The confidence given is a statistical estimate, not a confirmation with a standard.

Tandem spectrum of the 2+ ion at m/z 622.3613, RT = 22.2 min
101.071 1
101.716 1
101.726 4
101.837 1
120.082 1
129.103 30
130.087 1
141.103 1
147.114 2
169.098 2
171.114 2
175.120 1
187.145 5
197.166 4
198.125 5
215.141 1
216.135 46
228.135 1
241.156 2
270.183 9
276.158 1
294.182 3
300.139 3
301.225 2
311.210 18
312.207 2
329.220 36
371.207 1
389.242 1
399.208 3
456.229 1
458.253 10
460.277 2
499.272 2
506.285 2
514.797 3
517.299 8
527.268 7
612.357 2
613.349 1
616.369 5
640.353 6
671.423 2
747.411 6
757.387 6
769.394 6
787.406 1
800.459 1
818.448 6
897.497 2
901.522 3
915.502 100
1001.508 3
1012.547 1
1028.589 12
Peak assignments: 129.103 is y1-H2O; 130.087 is y1-NH3; 141.103 is PA-CO internal; 147.114 is y1; 169.098 is PA internal; 198.125 is b2-H2O; 216.135 is b2; 228.135 is VGA internal; 276.158 is y2; 300.139 is PAM internal; 301.225 is a3; 311.210 is b3-H2O; 329.220 is b3; 389.242 is y3; 399.208 is PAMV internal; 456.229 is PAMVG internal; 458.253 is y9^2+; 460.277 is y4; 506.285 is y10-NH3^2+; 514.797 is y10^2+; 517.299 is y5; 527.268 is PAMVGA internal; 613.349 is p-H2O^2+; 616.369 is y6; 747.411 is y7; 818.448 is y8; 897.497 is y9-H2O; 915.502 is y9; 1028.589 is y10
Best candidate: SKIPAMVGALEK - confident, 99%
Formula: C55H98N14O16S | Precursor error: +6.0 ppm | Matched intensity: 82% | Backbone bonds with an ion: 10 of 11 | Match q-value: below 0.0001 | Source protein: Glycolate oxidase subunit GlcD (C3Y92_09510, A0A4P6HL93) | Location: 346-357 | Precursor neutral mass: 1242.708 Da | Order not fixed by the main ion series: S1-K2

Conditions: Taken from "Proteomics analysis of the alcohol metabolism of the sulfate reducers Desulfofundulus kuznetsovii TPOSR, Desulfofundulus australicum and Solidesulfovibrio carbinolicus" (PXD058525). Experimental condition: material: cells; genotype: wild type; treatment: electron donor: ethanol; dose: 20 mM; medium: sulfate basal medium with cobalt and vitamin B12; time: mid-exponential phase. Protease: trypsin. Recorded with HCD fragmentation (instrument: Orbitrap Exploris 480).